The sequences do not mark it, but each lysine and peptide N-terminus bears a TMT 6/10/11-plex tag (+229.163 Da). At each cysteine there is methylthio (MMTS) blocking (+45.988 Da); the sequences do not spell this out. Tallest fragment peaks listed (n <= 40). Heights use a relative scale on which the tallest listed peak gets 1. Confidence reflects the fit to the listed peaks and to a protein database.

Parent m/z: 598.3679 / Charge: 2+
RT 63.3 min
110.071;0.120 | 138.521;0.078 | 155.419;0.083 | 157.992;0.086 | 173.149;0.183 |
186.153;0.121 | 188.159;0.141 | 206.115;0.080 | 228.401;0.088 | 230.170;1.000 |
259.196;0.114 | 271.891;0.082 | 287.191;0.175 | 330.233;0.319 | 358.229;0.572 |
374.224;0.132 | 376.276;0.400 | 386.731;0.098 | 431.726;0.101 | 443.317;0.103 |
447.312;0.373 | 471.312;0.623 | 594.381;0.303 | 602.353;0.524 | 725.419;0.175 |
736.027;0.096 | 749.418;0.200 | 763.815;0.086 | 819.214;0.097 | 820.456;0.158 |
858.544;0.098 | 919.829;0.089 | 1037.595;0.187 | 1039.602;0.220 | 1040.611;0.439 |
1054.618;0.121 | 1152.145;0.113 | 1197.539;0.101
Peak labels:
tag ion	230.17
b3	471.31
b2	358.23
b4	602.35
y1	376.28
y2	447.31
a2	330.23
y3	594.38
b5	749.42
b1	287.19
y4	725.42
b6	820.46
a1	259.20
a3	443.32
Top candidate: GALMFAK
Confidence: secure
Other contenders: -
Elemental formula: C50[13C]8H96N10[15N]2O12S
Calculated monoisotopic mass: 1194.7200 Da
Mass error: +1.0 ppm
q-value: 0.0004
Protein's organism: Oryctolagus cuniculus
Neutral mass: 1194.721 Da

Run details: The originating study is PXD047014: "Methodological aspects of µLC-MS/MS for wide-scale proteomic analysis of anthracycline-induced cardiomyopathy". Organism of origin: Oryctolagus cuniculus. The study tests whether microflow LC-MS/MS can replace nanoflow LC-MS/MS for deep TMT-based proteomics, applied to rabbit left ventricular myocardium from severe daunorubicin-induced cardiomyopathy. Three daunorubicin-treated and three saline control rabbits were TMT-labelled, pooled, and analysed after 1D or 2D (high-pH fractionation) separation. LV myocardium lysed in SDC/urea, TCEP/MMTS, acetone precipitation, Lys-C/trypsin digestion, TMT 10-plex labelling and pooling, high-pH reversed-phase fractionation, microflow (HALO C18, 1 mm) or nanoflow LC on Q Exactive Plus, positive mode MS2. The sample: strain: New Zealand White; material: left ventricular myocardium; tmt channels: daunorubicin-treated and saline control, 3 animals each. Digest: trypsin. Fragmentation technique: HCD.